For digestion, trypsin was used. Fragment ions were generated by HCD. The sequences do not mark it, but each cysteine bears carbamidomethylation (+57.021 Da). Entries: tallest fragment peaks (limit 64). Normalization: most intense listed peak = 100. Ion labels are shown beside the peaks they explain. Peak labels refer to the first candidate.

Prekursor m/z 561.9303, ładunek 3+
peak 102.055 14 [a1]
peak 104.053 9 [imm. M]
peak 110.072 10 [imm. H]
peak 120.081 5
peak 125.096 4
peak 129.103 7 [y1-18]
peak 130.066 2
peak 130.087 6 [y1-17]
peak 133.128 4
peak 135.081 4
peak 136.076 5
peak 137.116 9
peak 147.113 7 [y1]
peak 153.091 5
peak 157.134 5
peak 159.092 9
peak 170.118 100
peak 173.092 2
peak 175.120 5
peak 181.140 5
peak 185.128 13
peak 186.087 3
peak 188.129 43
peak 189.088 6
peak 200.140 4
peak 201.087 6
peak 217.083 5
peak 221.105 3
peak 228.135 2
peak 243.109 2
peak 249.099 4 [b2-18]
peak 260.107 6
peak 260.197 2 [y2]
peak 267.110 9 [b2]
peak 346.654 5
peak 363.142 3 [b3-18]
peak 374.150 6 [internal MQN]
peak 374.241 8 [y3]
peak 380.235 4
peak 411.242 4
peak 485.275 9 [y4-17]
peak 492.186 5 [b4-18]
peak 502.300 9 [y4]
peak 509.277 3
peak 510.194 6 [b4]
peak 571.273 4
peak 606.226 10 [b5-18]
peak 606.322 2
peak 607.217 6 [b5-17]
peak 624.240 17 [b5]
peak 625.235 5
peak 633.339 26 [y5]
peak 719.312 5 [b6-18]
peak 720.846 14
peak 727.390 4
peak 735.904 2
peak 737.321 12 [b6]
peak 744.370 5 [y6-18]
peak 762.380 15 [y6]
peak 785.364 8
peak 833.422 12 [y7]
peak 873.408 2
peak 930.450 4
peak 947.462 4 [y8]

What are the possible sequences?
{"EHNENLNAEMQNLK": 0.99}

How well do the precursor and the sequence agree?
theoretical_mz=561.9300; error=+0.5 ppm.

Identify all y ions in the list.
y1, y2, y3, y4, y5, y6, y7 and y8.

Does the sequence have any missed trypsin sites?
Missed sites: 0.

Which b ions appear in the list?
b2, b4, b5 and b6.